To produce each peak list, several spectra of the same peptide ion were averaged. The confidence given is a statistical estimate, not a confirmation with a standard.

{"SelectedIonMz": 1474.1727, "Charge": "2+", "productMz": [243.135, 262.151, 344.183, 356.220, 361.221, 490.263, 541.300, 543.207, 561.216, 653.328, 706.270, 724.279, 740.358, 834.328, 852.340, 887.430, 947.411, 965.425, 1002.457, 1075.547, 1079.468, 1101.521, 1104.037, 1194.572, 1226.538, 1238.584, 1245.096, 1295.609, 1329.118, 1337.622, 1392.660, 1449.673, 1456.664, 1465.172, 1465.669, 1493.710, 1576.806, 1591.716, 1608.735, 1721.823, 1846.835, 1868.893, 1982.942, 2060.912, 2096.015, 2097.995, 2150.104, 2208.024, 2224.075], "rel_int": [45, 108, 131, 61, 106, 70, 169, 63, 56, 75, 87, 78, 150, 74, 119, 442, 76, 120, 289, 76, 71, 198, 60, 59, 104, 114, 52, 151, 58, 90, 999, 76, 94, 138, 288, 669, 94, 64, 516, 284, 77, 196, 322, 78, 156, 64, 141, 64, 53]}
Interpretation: ASDGETYQLNFIDTPGHVDFSYEVSR (99%)
PTMs: none; Elemental formula: C130H187N33O46; Intensity explained: 85%; Bonds covered: 20 of 25; Protein: Elongation factor 4 (lepA, P60785); Residues: 65-90
Annotated peaks: y2 +SR 262.151; y3 +V 361.221; y4 +E 490.263; y5 +Y 653.328; y6 +S 740.358; y7 +F 887.430; y8 +D 1002.457; y9 +V 1101.521; y10 +H 1238.584; y11 +G 1295.609; y12 +P 1392.660; y13 +T 1493.710; y14 +D 1608.735; y15 +I 1721.823; y16 +F 1868.893; y17 +N 1982.942; y18 +L 2096.015; y19 +Q 2224.075; y23^2 1337.622; b6 561.216; b7 +Y 724.279; b8 +Q 852.340; b9 +L 965.425; b10 +N 1079.468; b11 +F 1226.538; b17 1846.835; b19 +VD 2060.912; y14-NH3 1591.716; y19-NH3^2 1104.037; y23-NH3^2 1329.118; b6-H2O 543.207; b7-H2O 706.270; b8-H2O 834.328; b9-H2O 947.411; precursor-H2O^2 1465.172; precursor-NH3^2 1465.669

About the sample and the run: The sample comes from Escherichia coli. Fragmentation type: HCD.